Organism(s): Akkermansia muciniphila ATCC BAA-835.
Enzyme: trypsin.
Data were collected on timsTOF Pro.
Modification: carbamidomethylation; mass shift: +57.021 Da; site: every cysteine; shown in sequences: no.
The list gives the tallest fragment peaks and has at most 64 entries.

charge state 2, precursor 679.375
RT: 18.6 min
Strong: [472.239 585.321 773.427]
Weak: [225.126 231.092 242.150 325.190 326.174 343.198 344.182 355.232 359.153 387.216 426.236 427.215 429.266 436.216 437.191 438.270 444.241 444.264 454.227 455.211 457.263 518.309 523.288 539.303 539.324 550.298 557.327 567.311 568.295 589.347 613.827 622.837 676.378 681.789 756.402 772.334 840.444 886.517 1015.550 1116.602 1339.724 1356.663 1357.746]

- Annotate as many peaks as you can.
  518.31 is y4, 589.35 is y5, 676.38 is y6, 773.43 is y7, 387.22 is y7^2, 886.52 is y8, 1015.55 is y9, 1116.60 is y10, 622.84 is y11^2, 242.15 is b2, 343.20 is b3, 472.24 is b4, 585.32 is b5, 840.44 is b8, 756.40 is y7-17, 550.30 is y10-17^2, 613.83 is y11-18^2, 225.13 is b2-17, 325.19 is b3-18, 326.17 is b3-17, 454.23 is b4-18, 455.21 is b4-17, 567.31 is b5-18, 568.30 is b5-17, 444.24 is a4, 557.33 is a5, 1357.75 is parent, 344.18 is internal TEI, 427.22 is internal EIPS

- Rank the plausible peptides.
  LQTEIPSAPVFR
Chance of being right: 0.99

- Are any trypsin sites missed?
  There are none.